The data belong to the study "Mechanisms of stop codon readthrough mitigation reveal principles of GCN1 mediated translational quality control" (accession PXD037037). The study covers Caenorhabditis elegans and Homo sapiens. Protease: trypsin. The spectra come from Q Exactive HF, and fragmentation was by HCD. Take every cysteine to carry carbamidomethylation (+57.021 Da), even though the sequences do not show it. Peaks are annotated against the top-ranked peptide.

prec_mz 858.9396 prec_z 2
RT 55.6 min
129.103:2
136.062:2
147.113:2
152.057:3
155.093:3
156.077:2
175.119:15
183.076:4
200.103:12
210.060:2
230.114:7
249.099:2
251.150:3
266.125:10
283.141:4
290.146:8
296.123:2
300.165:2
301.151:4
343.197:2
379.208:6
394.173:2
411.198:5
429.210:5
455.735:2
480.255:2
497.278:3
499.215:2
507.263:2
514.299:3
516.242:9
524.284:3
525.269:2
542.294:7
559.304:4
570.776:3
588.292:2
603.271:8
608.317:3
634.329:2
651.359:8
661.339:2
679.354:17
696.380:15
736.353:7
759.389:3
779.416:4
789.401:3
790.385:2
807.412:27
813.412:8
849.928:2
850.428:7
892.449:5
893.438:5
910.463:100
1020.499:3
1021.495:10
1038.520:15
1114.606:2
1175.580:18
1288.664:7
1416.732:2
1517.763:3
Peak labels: 175.119 y1, 290.146 y2, 516.242 y4, 603.271 y5, 813.412 y7, 910.463 y8, 455.735 y8++, 1038.520 y9, 1175.580 y10, 588.292 y10++, 1288.664 y11, 1416.732 y12, 1517.763 y13, 759.389 y13++, 200.103 b2, 301.151 b3, 429.210 b4, 542.294 b5, 679.354 b6, 807.412 b7, 1114.606 b10, 499.215 y4-NH3, 892.449 y8-H2O, 893.438 y8-NH3, 1021.495 y9-NH3, 183.076 b2-NH3, 283.141 b3-H2O, 411.198 b4-H2O, 524.284 b5-H2O, 525.269 b5-NH3, 661.339 b6-H2O, 789.401 b7-H2O, 790.385 b7-NH3, 514.299 a5, 651.359 a6, 779.416 a7, 849.928 p-H2O++, 850.428 p-NH3++, 230.114 int. QT, 251.150 int. LH, 266.125 int. HQ, 343.197 int. TQL, 379.208 int. QLH, 480.255 int. TQLH
ID: AQTQLHQPPISPEDR, 99%
Modified residues: none
Chemical formula: C73H117N23O25
Monoisotopic mass: 1715.8591 Da
Error: +3.2 ppm
Explained intensity: 85%
Bond coverage: 11 of 14
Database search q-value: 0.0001
Protein: Copper transport protein (CELE_Y58A7A.1, D6RYD3)
Taxon: Caenorhabditis elegans
Observed mass: 1715.865 Da
Order not fixed by the main ion series: A1-Q2, P9-I10, P12-E13